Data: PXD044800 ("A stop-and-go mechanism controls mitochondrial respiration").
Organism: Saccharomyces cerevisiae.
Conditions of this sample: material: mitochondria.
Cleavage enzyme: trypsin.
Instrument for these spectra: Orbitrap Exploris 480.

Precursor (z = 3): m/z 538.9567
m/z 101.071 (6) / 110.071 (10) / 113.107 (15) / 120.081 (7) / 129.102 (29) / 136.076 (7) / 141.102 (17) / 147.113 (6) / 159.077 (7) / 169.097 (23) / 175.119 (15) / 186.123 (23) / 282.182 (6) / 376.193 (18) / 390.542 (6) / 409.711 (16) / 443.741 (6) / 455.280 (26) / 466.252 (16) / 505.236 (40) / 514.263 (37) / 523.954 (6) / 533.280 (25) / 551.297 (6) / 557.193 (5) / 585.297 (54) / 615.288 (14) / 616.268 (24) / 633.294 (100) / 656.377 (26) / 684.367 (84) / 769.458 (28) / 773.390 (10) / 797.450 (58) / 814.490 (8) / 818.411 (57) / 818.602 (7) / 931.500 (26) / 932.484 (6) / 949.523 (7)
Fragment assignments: 101.071 is Imm-Q; 175.119 is y1; 376.193 is y3; 409.711 is y6^2; 466.252 is y7^2; 505.236 is y4; 514.263 is b4; 533.280 is parent-NH3^3; 585.297 is b5; 615.288 is y5-H2O; 616.268 is y5-NH3; 633.294 is y5; 656.377 is a6; 684.367 is b6; 769.458 is a7; 797.450 is b7; 818.411 is y6; 931.500 is y7
Likeliest peptide: RLEDAVLK[Carbamidomethyl]QESNR, probability 0.90
Chemical formula: C66H115N23O24 | Calculated mass: 1613.8485 Da | Matched intensity: 73% | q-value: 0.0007 | Protein match: Mitochondrial inner membrane m-AAA protease component YTA12 (YTA12, P40341) | Protein positions: 106-118 | Order taken from the database: R1-D4, S11-N12